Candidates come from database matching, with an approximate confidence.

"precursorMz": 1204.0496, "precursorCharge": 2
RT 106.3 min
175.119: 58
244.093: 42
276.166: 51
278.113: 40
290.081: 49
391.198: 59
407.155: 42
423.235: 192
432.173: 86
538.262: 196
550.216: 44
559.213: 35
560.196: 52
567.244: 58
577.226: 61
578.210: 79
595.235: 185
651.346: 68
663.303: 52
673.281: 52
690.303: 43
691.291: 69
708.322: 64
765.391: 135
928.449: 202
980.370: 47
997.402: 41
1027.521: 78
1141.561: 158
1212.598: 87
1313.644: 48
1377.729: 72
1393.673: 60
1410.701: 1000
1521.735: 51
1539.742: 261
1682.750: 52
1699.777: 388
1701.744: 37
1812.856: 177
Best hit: STENYLC[+57.0215]EPTANVYNIDFTR
Est. probability: 0.99
Modified residues: carbamidomethylation on C7
Error: +2.0 ppm
Share of listed intensity explained: 92%
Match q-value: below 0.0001
Protein match: GMP phosphodiesterase delta subunit domain-containing protein (NEMVEDRAFT_v1g179537, A7RLW3)
Taxon: Nematostella vectensis
Neutral mass: 2406.085 Da
Order not fixed by the main ion series: S1-N4
Annotated peaks: 1410.701 y12 | 1699.777 y14 | 1539.742 y13 | 928.449 y7 | 538.262 y4 | 423.235 y3 | 595.235 b5 | 1812.856 y15 | 1141.561 y9 | 765.391 y6 | 1212.598 y10 | 432.173 b4 | 578.210 b5-NH3 | 1027.521 y8 | 691.291 b6-NH3 | 651.346 y5 | 708.322 b6 | 577.226 b5-H2O | 1393.673 y12-NH3 | 391.198 int(NYL) | 567.244 a5 | 175.119 y1 | 1682.750 y14-NH3 | 1521.735 y13-H2O | 276.166 y2 | 290.081 int(C[+57.0215]E) | 1313.644 y11 | 980.370 b8-NH3 | 690.303 b6-H2O | 244.093 int(EN) | 407.155 int(ENY) | 997.402 b8 | 278.113 int(NY)

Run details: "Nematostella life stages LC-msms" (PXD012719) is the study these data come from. Sampled organism(s): Nematostella vectensis. The digest was prepared with trypsin. Fragmentation by HCD; spectra measured on Q Exactive.